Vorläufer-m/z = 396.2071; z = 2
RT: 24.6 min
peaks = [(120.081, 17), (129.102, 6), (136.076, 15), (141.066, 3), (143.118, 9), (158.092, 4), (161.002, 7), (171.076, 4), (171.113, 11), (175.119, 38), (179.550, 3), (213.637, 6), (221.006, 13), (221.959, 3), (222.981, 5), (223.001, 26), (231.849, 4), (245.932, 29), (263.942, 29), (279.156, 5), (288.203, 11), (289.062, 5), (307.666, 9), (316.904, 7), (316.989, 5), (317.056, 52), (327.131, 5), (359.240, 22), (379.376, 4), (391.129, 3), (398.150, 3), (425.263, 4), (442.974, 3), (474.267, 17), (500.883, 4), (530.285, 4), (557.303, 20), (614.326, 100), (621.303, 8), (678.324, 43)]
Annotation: 175.119: y1; 288.203: y2; 359.240: y3; 474.267: y4; 621.303: y5; 678.324: y6; 171.113: b2; 158.092: y1-NH3; 557.303: y5-CH4SO; 614.326: y6-CH4SO; 143.118: a2; 391.129: internal GM[Oxidation]DA
Ranked matches:
#1 IGM[Oxidation]DAIR	99%
Monoisotopic mass: 790.4007 Da | Share of listed intensity explained: 50% | Cleavages seen: 6 of 6 | Source protein: RNA helicase (PTSG_06940, F2UF88) | Observed mass: 790.400 Da | Residues whose order the peaks leave open: none

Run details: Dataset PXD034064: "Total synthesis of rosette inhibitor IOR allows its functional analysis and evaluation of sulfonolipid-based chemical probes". enzyme=trypsin.